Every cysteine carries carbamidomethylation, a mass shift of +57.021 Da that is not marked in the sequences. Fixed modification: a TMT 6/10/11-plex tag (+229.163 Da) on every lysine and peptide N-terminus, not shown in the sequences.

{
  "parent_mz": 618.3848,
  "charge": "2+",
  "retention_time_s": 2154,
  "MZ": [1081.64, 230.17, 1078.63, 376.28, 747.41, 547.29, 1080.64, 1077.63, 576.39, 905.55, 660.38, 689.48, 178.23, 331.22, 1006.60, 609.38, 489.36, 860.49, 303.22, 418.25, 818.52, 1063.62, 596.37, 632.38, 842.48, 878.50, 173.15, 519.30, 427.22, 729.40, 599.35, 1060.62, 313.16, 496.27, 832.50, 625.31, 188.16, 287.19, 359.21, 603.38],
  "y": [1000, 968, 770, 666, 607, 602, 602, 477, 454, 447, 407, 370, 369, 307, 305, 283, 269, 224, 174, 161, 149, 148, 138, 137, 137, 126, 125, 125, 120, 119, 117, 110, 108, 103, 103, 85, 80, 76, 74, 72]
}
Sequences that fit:
1. TSELSIK: high, 98%
PTMs: only the fixed ones
Molecular formula: C49[13C]8H100N10[15N]2O17
Monoisotopic mass: 1234.7538 Da
Share of listed intensity explained: 57%
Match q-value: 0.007
Labelled peaks: [(230.17, "cleaved tag"), (303.22, "a1"), (331.22, "b1"), (376.28, "y1"), (418.25, "b2"), (489.36, "y2"), (519.30, "a3"), (547.29, "b3"), (576.39, "y3"), (609.38, "p-H2O²⁺"), (632.38, "a4"), (660.38, "b4"), (689.48, "y4"), (729.40, "b5-H2O"), (747.41, "b5"), (818.52, "y5"), (832.50, "a6"), (842.48, "b6-H2O"), (860.49, "b6"), (905.55, "y6")]

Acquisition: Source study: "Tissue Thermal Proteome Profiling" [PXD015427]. The material is from Rattus norvegicus. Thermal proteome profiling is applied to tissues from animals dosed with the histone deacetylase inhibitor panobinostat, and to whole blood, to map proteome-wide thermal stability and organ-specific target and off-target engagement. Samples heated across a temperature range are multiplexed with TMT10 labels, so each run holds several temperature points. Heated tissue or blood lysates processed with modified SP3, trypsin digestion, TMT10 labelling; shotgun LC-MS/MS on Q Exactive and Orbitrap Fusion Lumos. The digestion used trypsin. The experiment used HCD for fragmentation.